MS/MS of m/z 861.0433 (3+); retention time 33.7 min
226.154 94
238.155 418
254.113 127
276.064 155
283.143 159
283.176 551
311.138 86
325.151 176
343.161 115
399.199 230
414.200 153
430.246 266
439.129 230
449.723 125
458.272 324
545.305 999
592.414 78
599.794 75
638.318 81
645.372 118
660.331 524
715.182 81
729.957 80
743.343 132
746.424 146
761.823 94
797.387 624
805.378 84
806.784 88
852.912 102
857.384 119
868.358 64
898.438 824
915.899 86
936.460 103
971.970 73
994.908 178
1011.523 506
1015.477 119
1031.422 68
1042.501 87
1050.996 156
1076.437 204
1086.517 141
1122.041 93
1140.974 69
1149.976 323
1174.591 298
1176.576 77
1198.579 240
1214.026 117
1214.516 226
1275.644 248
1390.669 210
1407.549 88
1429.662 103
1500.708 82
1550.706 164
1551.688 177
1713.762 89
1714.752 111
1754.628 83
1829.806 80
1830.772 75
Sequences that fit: {"[+57.0215]-PKFYC[+57.0215]DYC[+57.0215]DTYLTHDSPSVR": "80%", "PK[+57.0215]FYC[+57.0215]DYC[+57.0215]DTYLTHDSPSVR": "5%"}
Protein's organism: Homo sapiens; Measured neutral mass: 2580.108 Da
Fragment matches, taking the likeliest candidate: y4+ 458.27, y5+ +S 545.31, y6+ +D 660.33, y7+ +H 797.39, y7++ 399.20, y8+ +T 898.44, y8++ 449.72, y9+ +L 1011.52, y10+ +Y 1174.59, y11+ +T 1275.64, y11++ 638.32, y12+ +D 1390.67, y13+ +C[+57.0215] 1550.71, y14+ +Y 1713.76, y14++ 857.38, y16++ +C[+57.0215]D 994.91, y17++ +Y 1076.44, y18++ +F 1149.98, y19++ +K 1214.03, b2+ +[+57.0215]-PK 283.18, b3+ +F 430.25, b6+ +YC[+57.0215]D 868.36, b7+ +Y 1031.42, b10+ +C[+57.0215]DT 1407.55, y18-H2O++ 1140.97, int(C[+57.0215]D) 276.06, int(FY-CO) 283.14, int(FY) 311.14, int(YC[+57.0215]D) 439.13, y14+ isotope 1714.75

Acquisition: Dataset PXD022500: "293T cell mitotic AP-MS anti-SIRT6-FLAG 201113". Taxonomy: Homo sapiens. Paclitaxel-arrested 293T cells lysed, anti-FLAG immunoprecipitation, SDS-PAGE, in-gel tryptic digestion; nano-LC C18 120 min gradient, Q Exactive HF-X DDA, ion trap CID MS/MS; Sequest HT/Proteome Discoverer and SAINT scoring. The sample: strain: HEK293T; material: cells; treatment: paclitaxel (mitotic arrest); time: mitosis; medium: DMEM with 10% fetal bovine serum; extract: anti-FLAG immunoprecipitation, in-gel digest. Peptides were produced with trypsin as the protease. Fragmentation mode: HCD.